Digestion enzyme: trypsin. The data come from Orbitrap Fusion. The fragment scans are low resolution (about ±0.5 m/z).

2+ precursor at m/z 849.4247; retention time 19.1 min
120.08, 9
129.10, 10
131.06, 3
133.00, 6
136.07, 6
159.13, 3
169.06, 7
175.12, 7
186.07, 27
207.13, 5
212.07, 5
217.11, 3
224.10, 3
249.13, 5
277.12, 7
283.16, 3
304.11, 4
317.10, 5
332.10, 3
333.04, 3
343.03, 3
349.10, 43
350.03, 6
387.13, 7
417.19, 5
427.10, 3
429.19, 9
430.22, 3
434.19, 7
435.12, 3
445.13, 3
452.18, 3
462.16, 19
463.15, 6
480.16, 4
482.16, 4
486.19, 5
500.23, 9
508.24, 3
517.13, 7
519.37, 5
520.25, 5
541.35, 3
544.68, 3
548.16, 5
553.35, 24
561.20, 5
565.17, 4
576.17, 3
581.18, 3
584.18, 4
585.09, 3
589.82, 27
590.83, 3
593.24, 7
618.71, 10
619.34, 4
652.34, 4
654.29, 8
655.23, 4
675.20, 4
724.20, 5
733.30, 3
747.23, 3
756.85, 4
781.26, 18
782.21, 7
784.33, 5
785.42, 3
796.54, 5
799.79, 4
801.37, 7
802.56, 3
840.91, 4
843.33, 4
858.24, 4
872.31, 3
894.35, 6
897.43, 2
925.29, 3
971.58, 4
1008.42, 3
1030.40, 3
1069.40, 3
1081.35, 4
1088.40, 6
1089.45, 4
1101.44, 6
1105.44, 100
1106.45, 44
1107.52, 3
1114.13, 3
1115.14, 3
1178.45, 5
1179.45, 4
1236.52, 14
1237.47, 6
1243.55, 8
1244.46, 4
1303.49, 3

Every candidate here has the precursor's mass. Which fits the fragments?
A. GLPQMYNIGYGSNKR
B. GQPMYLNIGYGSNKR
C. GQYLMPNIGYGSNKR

C fits best.

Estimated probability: 99%
Peaks accounted for: 1105.44: y10; 1106.45: y10 M+1; 349.10: b3; 186.07: b2; 553.35: y10^2+; 462.16: b4; 781.26: y7; 1236.52: y11; 618.71: y11^2+; 593.24: b5; 169.06: b2-17; 782.21: y7 M+1; 175.12: y1; 434.19: a4; 136.07: Imm-Y; 894.35: y8; 1237.47: y11 M+1; 350.03: b3 M+1; 463.15: b4 M+1; 561.20: y5; 486.19: y4-18; 417.19: y3; 565.17: a5; 576.17: b5-17; 1008.42: y9; 332.10: b3-17; 445.13: b4-17